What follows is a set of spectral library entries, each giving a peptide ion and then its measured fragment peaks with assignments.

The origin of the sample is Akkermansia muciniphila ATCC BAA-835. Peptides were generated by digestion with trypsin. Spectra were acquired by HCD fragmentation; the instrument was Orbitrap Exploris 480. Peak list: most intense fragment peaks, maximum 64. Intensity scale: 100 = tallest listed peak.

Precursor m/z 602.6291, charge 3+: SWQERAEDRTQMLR
1003.457[11]
1002.433[10] b8
962.461[44]
945.436[37]
944.456[7]
912.515[100]
887.401[17] b7
834.402[76]
825.397[6]
817.377[6]
816.388[21] b13++
802.385[8]
793.338[7]
783.473[38]
781.906[14]
759.837[8] b12++
758.371[35] b6
749.860[10]
727.398[18]
712.434[17]
705.360[33]
694.335[17] b11++
689.400[10]
674.364[12]
672.372[7]
630.341[8] y5-H2O
613.367[81]
596.956[13] parent-NH3+++
596.626[8] parent-H2O+++
593.800[8]
591.315[25]
587.957[7]
569.218[6]
538.280[6]
520.810[17]
502.241[26]
501.740[6]
484.239[6]
481.734[12]
476.290[13]
472.728[25]
460.244[35] y7++
456.245[11]
425.892[7]
421.209[14]
402.729[25] y6++
377.222[22]
364.203[19]
292.165[21]
274.119[7] b2
259.176[9]
246.181[15]
246.124[14] a2
244.165[12]
242.150[27]
175.119[20] y1
171.112[7]
147.113[25]
143.118[12]
136.075[8]
130.086[10]
129.102[100]
129.066[7]
101.071[16] immonium Q
Confidence in the match: confident, 99%